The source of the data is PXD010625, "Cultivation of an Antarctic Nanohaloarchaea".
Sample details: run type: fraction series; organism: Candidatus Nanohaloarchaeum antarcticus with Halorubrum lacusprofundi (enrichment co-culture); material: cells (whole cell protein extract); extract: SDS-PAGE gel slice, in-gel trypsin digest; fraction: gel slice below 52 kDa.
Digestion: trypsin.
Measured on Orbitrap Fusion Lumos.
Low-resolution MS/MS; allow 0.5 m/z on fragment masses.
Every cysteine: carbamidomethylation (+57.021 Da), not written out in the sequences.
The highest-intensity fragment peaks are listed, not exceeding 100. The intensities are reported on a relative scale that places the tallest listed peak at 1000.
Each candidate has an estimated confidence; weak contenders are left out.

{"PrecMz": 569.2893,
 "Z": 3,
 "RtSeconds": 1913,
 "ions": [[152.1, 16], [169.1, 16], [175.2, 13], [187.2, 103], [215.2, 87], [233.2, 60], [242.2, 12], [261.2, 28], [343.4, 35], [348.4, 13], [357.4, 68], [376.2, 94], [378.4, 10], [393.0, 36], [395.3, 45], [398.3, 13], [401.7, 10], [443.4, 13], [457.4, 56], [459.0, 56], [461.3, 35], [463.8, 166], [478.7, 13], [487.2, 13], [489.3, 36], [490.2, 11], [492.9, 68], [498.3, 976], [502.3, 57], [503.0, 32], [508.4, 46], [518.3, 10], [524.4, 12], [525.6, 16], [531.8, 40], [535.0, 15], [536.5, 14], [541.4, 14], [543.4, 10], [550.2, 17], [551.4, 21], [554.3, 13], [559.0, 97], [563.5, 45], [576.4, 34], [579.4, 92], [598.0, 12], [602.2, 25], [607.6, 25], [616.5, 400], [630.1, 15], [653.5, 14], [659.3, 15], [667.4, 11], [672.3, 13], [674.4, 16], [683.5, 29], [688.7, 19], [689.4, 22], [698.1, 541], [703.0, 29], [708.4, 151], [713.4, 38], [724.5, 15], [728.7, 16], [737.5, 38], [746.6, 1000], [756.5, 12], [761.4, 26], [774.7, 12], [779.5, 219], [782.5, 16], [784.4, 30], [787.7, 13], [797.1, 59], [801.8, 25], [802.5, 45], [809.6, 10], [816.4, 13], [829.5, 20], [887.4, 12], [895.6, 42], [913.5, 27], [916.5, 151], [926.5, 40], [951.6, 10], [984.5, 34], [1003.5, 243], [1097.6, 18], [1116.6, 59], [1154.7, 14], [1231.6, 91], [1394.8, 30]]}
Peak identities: 395.3 y3 +GYR, 508.4 y4 +L, 579.4 y5 +A, 708.4 y6 +E, 779.5 y7 +A, 916.5 y8 +H, 459.0 y8++, 1003.5 y9 +S, 502.3 y9++, 1116.6 y10 +I, 559.0 y10++, 1231.6 y11 +D, 616.5 y11++, 1394.8 y12 +Y, 698.1 y12++, 746.6 y13++ +P, 498.3 y13+++, 797.1 y14++ +T, 215.2 b2 +LT, 761.4 y7-H2O, 737.5 y13-H2O++, 187.2 a2
Ranking: {"LTPYDISHAEALGYR": 0.99}
Monoisotopic mass: 1704.8471 Da; Precursor neutral mass: 1704.846 Da; Order taken from the database: G13-R15